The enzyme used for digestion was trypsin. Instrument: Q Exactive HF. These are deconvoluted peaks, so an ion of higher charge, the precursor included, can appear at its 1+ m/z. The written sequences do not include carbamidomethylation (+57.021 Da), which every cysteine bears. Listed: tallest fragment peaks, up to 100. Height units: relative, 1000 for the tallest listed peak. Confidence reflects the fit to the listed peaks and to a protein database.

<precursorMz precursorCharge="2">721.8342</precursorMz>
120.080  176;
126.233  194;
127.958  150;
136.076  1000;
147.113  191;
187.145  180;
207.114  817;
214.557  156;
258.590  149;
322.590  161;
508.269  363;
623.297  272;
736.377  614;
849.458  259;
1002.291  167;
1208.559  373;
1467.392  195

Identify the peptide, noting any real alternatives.
AYDDELIDWFR (prob. 99%)

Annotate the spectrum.
immonium Y: 136.076
a(2): 207.114
y(5): 736.377
y(9): 1208.559
y(3): 508.269
y(4): 623.297
y(6): 849.458
immonium F: 120.080